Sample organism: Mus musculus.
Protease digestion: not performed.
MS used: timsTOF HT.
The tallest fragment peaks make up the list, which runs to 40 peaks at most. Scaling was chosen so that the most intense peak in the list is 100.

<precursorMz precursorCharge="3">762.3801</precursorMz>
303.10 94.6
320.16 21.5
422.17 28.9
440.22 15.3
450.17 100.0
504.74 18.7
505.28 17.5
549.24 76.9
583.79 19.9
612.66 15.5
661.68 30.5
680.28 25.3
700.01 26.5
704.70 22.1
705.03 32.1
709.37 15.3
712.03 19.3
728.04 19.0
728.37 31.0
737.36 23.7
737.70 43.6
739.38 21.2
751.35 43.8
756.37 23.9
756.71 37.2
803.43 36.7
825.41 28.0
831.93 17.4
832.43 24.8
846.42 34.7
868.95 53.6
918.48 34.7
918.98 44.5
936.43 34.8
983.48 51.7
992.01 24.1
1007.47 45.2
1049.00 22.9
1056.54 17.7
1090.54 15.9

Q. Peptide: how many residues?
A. 21 residues long.

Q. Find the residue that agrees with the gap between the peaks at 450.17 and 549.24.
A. Gap: 99.07 | Match: valine (V) | Residue mass: 99.07

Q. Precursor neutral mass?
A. Subtract 1.00728 from the m/z and multiply the result by 3: 2284.118 Da.

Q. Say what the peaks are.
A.
- y3, 320.16
- y5, 505.28
- y7, 751.35
- y8(2+), 440.22
- y15(2+), 739.38
- y16(2+), 803.43
- y17(2+), 868.95
- y18(2+), 918.48
- y18(3+), 612.66
- y19(2+), 992.01
- y19(3+), 661.68
- y20(2+), 1056.54
- y20(3+), 704.70
- b2, 303.10
- b3, 450.17
- b4, 549.24
- b5, 680.28
- b7, 936.43
- b8, 1007.47
- b15(2+), 825.41
- b18(2+), 983.48
- b19(2+), 1049.00
- y11-18, 1090.54
- a3, 422.17
- parent-18(3+), 756.37
- parent-17(3+), 756.71
- y20(3+) iso1, 705.03
- y18(2+) iso1, 918.98

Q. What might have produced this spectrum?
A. {"(ac)-MEFVMKQALGGATKDMGKMLG": "99%"}